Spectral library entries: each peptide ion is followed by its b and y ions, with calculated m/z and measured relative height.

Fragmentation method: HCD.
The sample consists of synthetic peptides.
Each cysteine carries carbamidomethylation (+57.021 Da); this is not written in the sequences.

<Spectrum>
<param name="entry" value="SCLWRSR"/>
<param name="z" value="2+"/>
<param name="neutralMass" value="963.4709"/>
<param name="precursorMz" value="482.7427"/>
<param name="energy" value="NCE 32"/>
<moz>175.119 248.070 262.151 302.669 359.211 361.154 418.252 439.227 547.233 604.331 703.334 717.415 790.366</moz>
<h>48 100 26 7 22 22 7 27 4 12 19 16 11</h>
<ion>"y1" "b2" "y2" "y4²⁺" "y5²⁺" "b3" "y3" "y6²⁺" "b4" "y4" "b5" "y5" "b6"</ion>
</Spectrum>

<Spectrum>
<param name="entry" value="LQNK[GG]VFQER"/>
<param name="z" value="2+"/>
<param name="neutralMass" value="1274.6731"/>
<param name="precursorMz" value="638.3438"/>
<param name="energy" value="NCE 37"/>
<moz>175.119 242.150 304.162 356.193 432.220 460.751 579.289 598.331 678.357 920.495 1034.538 1162.596</moz>
<h>35 28 15 4 31 4 97 3 90 42 100 6</h>
<ion>"y1" "b2" "y2" "b3" "y3" "y6²⁺" "y4" "b4" "y5" "y6" "y7" "y8"</ion>
</Spectrum>

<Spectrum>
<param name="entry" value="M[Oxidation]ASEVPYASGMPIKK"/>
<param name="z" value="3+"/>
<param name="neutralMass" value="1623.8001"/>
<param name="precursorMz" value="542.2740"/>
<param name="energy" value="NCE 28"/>
<moz>147.113 219.080 243.176 275.208 306.112 308.696 337.207 380.723 388.292 416.241 435.154 485.345 497.773 534.223 546.299 595.834 616.385 631.276 660.355 673.407 703.871 739.390 760.439 794.339 831.476 865.376 994.539 1009.430 1091.592</moz>
<h>11 25 3 7 4 1 4 21 1 15 10 34 2 43 100 17 6 26 7 25 33 10 56 13 42 3 11 2 19</h>
<ion>"y1" "b2" "y4²⁺" "y2" "b3" "y5²⁺" "y6²⁺" "y7²⁺" "y3" "y8²⁺" "b4" "y4" "y9²⁺" "b5" "y10²⁺" "y11²⁺" "y5" "b6" "y12²⁺" "y6" "y13²⁺" "y14²⁺" "y7" "b7" "y8" "b8" "y9" "b10" "y10"</ion>
</Spectrum>

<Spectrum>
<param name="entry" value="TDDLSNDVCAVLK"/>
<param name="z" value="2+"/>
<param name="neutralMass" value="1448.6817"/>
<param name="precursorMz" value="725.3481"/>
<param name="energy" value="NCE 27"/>
<moz>147.113 217.082 260.197 332.109 359.265 430.302 445.193 503.255 532.225 559.797 590.333 617.311 646.268 689.401 761.295 804.428 860.363 918.471 1005.503 1020.394 1091.431 1118.587 1190.499 1233.614 1348.641</moz>
<h>12 21 22 82 8 8 12 2 8 3 23 2 1 16 4 19 3 37 100 2 2 16 3 19 2</h>
<ion>"y1" "b2" "y2" "b3" "y3" "y4" "b4" "y9²⁺" "b5" "y10²⁺" "y5" "y11²⁺" "b6" "y6" "b7" "y7" "b8" "y8" "y9" "b9" "b10" "y10" "b11" "y11" "y12"</ion>
</Spectrum>

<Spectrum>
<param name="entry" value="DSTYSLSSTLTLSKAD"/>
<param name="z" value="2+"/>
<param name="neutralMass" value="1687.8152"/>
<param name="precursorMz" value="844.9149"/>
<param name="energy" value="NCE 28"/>
<moz>134.045 203.066 205.082 304.114 333.177 420.209 467.177 533.293 554.209 634.341 667.293 693.362 743.885 747.425 754.325 778.396 848.472 935.504 1022.536 1135.620 1156.537 1222.652 1269.621 1356.653 1385.716 1486.764</moz>
<h>4 4 9 25 40 71 10 34 16 55 10 4 2 20 9 4 24 38 100 40 3 71 2 2 19 3</h>
<ion>"y1" "b2" "y2" "b3" "y3" "y4" "b4" "y5" "b5" "y6" "b6" "y13²⁺" "y14²⁺" "y7" "b7" "b15²⁺" "y8" "y9" "y10" "y11" "b11" "y12" "b12" "b13" "y13" "y14"</ion>
</Spectrum>

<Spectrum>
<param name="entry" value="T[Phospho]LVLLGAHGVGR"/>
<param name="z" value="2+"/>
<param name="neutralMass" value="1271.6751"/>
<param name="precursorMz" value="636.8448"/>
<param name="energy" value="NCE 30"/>
<moz>175.119 232.140 295.105 327.178 331.209 383.720 388.230 394.174 440.262 489.796 507.258 525.289 546.338 596.326 653.348 766.432 879.516 978.584 1091.668</moz>
<h>2 5 7 3 2 9 13 26 33 24 3 17 10 15 100 60 75 14 4</h>
<ion>"y1" "y2" "b2" "y7²⁺" "y3" "y8²⁺" "y4" "b3" "y9²⁺" "y10²⁺" "b4" "y5" "y11²⁺" "y6" "y7" "y8" "y9" "y10" "y11"</ion>
</Spectrum>

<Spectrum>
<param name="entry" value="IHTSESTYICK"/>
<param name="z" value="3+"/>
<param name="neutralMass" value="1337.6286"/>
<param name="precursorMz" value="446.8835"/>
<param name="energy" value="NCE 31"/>
<moz>147.113 210.617 251.150 284.640 292.149 307.143 328.156 342.673 352.198 420.228 439.230 568.273 583.291 655.305 684.339 756.352 771.371</moz>
<h>17 2 59 3 13 100 1 3 19 87 11 28 72 11 22 6 8</h>
<ion>"y1" "y3²⁺" "b2" "b5²⁺" "y4²⁺" "y2" "b6²⁺" "y5²⁺" "b3" "y3" "b4" "b5" "y4" "b6" "y5" "b7" "y6"</ion>
</Spectrum>

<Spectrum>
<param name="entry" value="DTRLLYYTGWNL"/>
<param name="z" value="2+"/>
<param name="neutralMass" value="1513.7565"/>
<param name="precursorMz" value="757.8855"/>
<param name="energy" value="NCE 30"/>
<moz>132.102 246.145 373.183 432.224 463.243 486.267 489.246 513.766 542.277 590.293 599.351 635.317 692.338 753.357 762.414 925.478 1026.526 1083.547 1269.626 1298.689 1383.669</moz>
<h>8 73 13 8 3 14 3 4 4 10 55 7 8 5 67 59 47 100 52 2 8</h>
<ion>"y1" "y2" "b3" "y3" "b7²⁺" "b4" "y4" "b8²⁺" "b9²⁺" "y5" "b5" "b10²⁺" "b11²⁺" "y6" "b6" "b7" "b8" "b9" "b10" "y10" "b11"</ion>
</Spectrum>

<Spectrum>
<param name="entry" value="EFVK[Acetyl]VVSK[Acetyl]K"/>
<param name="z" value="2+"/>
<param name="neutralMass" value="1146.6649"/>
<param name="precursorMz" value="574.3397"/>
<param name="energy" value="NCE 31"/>
<moz>147.113 277.118 317.218 376.187 386.750 404.250 436.284 503.319 509.818 546.292 602.387 645.361 772.493 871.561</moz>
<h>10 34 19 4 17 65 20 78 2 7 100 3 78 38</h>
<ion>"y1" "b2" "y2" "b3" "y6²⁺" "y3" "y7²⁺" "y4" "y8²⁺" "b4" "y5" "b5" "y6" "y7"</ion>
</Spectrum>

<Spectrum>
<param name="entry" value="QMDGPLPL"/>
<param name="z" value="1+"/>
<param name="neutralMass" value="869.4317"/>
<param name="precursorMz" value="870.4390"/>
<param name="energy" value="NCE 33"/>
<moz>229.155 260.106 375.133 432.155 529.208 642.292</moz>
<h>100 4 7 8 10 22</h>
<ion>"y2" "b2" "b3" "b4" "b5" "b6"</ion>
</Spectrum>

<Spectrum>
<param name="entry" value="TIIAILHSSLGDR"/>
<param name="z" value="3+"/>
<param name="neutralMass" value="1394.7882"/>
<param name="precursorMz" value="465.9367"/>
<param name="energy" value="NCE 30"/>
<moz>175.119 215.139 328.223 347.167 386.191 442.733 460.251 499.275 534.793 547.283 591.336 634.315 771.374 884.458 997.543 1068.580</moz>
<h>27 52 3 9 77 34 6 32 67 22 100 92 94 40 12 3</h>
<ion>"y1" "b2" "b3" "y3" "y7²⁺" "y8²⁺" "y4" "y9²⁺" "y10²⁺" "y5" "y11²⁺" "y6" "y7" "y8" "y9" "y10"</ion>
</Spectrum>

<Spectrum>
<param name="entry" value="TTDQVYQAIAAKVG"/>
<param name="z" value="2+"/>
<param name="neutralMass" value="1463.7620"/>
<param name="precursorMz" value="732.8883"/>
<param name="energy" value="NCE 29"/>
<moz>175.108 203.103 303.203 318.130 374.240 445.277 446.188 545.257 558.361 629.398 708.320 757.457 836.378 907.416 920.520 1019.588 1091.537 1147.647 1162.574 1262.674</moz>
<h>55 63 65 22 43 77 64 42 25 31 12 27 7 20 100 32 7 12 9 27</h>
<ion>"y2" "b2" "y3" "b3" "y4" "y5" "b4" "b5" "y6" "y7" "b6" "y8" "b7" "b8" "y9" "y10" "b10" "y11" "b11" "y12"</ion>
</Spectrum>

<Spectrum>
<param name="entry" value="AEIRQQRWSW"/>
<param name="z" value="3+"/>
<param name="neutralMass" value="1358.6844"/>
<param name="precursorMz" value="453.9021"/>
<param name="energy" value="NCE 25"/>
<moz>201.087 205.097 292.129 441.749 523.768 534.789 578.305 580.310 634.310 644.831 890.427</moz>
<h>11 6 2 6 10 4 28 100 2 40 1</h>
<ion>"b2" "y1" "y2" "b7²⁺" "y7²⁺" "b8²⁺" "b9²⁺" "y8²⁺" "y4" "y9²⁺" "y6"</ion>
</Spectrum>